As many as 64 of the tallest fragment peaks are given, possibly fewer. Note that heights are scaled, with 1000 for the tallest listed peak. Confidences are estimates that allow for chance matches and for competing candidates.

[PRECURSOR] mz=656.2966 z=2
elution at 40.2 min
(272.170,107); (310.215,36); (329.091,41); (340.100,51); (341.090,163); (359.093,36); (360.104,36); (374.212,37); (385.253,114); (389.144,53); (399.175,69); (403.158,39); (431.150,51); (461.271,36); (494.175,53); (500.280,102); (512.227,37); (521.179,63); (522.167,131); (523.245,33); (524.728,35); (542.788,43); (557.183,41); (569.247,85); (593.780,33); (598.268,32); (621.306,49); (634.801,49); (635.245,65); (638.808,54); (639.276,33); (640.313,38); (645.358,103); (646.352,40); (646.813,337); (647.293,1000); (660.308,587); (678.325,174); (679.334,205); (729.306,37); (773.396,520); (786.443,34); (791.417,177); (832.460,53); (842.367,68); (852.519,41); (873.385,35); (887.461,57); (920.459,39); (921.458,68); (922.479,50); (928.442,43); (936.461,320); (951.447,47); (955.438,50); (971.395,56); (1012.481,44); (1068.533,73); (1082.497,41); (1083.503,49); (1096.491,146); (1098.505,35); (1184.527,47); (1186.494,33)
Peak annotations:
* 272.170 = y2
* 385.253 = y3
* 500.280 = y4
* 660.308 = y5
* 773.396 = y6
* 936.461 = y7
* 1096.491 = y8
* 359.093 = b3-NH3
* 521.179 = b4-H2O
* 522.167 = b4-NH3
* 635.245 = b5-NH3
* 647.293 = prec-H2O++
* 389.144 = internal-LC[Carbamidomethyl]D
Likeliest peptide: QSC[Carbamidomethyl]YLC[Carbamidomethyl]DLPR (0.99)
Elemental formula: C54H86N16O18S2

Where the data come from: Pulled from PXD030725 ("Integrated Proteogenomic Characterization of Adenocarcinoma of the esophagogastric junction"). Origin (species): Homo sapiens. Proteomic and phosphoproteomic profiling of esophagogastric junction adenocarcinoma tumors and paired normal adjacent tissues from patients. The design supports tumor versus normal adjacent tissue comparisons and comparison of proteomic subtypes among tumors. Recorded for this sample: material: esophagogastric junction tissue. The peptides come from proteins digested with trypsin. Source instrument: autoflex.